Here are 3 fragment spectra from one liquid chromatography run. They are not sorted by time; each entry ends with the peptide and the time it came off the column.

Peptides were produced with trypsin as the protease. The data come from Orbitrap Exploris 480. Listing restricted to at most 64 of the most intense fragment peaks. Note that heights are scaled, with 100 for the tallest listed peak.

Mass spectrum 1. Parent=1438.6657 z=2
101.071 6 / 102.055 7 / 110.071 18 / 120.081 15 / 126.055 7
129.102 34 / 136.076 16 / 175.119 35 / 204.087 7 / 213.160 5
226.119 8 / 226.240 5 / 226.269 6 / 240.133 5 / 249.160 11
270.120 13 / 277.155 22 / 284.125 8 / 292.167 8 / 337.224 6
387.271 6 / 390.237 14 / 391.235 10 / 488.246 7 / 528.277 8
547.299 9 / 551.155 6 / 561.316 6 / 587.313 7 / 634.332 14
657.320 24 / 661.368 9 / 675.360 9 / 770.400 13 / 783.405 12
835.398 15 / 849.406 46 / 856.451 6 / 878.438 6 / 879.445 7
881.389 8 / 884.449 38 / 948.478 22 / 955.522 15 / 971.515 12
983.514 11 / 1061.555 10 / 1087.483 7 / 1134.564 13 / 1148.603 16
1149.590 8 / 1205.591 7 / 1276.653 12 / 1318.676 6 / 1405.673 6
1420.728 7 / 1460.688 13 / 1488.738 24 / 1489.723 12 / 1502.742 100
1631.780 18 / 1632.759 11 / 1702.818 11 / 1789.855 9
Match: YLLFC(+57.02)M(+15.99)ENSAEPEQSLVC(+71.04)QC(+57.02)LVR
Chance of being right: 90%
Marked peaks:
y1: 175.119
y3: 387.271
y4: 547.299
y5: 675.360
y6: 849.406
y7: 948.478
y8: 1061.555
y9: 1148.603
y10: 1276.653
y11: 1405.673
y12: 1502.742
y13: 1631.780
y14: 1702.818
y15: 1789.855
b2: 277.155
b3: 390.237
a2: 249.160
internal LV: 213.160
internal C(+57.02)M(+15.99)EN: 551.155
immonium Q: 101.071
immonium E: 102.055
immonium F: 120.081
immonium Y: 136.076
RT: 29.6 min

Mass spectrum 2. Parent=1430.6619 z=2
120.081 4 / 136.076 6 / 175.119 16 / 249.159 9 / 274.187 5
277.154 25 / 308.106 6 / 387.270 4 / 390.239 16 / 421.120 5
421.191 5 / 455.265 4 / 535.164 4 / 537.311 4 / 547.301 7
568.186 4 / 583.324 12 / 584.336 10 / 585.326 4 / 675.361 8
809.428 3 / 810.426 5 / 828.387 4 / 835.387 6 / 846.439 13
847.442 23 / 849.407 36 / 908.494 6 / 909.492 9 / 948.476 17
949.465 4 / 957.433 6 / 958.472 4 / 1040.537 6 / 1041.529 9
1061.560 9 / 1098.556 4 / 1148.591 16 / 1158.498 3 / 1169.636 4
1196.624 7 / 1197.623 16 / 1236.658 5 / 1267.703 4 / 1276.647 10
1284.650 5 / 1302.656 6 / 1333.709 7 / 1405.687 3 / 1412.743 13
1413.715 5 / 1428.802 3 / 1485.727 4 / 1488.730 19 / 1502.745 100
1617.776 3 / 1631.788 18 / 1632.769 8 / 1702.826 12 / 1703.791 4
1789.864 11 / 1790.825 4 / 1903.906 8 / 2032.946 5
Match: YLLFC(+57.02)MENSAEPEQSLVC(+71.04)QC(+57.02)LVR
Chance of being right: 90%
Marked peaks:
y1: 175.119
y2: 274.187
y3: 387.270
y4: 547.301
y5: 675.361
y6: 849.407
y7: 948.476
y8: 1061.560
y9: 1148.591
y10: 1276.647
y11: 1405.687
y12: 1502.745
y13: 1631.788
y14: 1702.826
y15: 1789.864
y16: 1903.906
y17: 2032.946
b2: 277.154
b3: 390.239
b4: 537.311
b9: 1158.498
y12-NH3: 1485.727
a2: 249.159
internal FC(+57.02): 308.106
internal C(+57.02)ME: 421.120
internal LFC(+57.02): 421.191
internal C(+57.02)MEN: 535.164
internal FC(+57.02)ME: 568.186
immonium F: 120.081
immonium Y: 136.076
RT: 30.3 min

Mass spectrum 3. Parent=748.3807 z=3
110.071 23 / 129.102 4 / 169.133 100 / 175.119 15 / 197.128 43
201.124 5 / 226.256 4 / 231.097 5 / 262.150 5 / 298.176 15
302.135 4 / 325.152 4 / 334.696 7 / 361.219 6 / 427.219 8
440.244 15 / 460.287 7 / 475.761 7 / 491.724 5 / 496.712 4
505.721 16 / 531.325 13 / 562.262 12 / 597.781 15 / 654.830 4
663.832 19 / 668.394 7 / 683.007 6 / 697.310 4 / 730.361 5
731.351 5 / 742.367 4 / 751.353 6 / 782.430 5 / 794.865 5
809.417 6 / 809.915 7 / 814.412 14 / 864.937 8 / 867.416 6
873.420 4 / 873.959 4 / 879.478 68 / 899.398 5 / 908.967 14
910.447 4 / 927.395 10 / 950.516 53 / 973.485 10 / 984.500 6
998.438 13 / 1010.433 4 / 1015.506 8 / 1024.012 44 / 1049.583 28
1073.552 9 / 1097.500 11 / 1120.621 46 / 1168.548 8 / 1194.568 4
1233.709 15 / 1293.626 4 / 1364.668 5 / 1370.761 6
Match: PVTEAQSC(+57.02)HLAVAPNHAVVSR
Chance of being right: 99%
Marked peaks:
y1: 175.119
y2: 262.150
y3: 361.219
y4: 460.287
y5: 531.325
y6^2: 334.696
y7: 782.430
y8: 879.478
y8^2: 440.244
y9: 950.516
y9^2: 475.761
y10: 1049.583
y11: 1120.621
y12: 1233.709
y13: 1370.761
y15^2: 809.417
y17^2: 908.967
y18^2: 973.485
y19^2: 1024.012
y19^3: 683.007
y20^2: 1073.552
b2: 197.128
b3: 298.176
b4: 427.219
b9: 1010.433
b9^2: 505.721
b10^2: 562.262
b11: 1194.568
b11^2: 597.781
b12: 1293.626
b13: 1364.668
y16-NH3^2: 864.937
y19-NH3^2: 1015.506
b9-H2O^2: 496.712
a2: 169.133
internal VT: 201.124
internal TE: 231.097
internal TEA: 302.135
immonium H: 110.071
y15^2 M+1: 809.915
RT: 11.7 min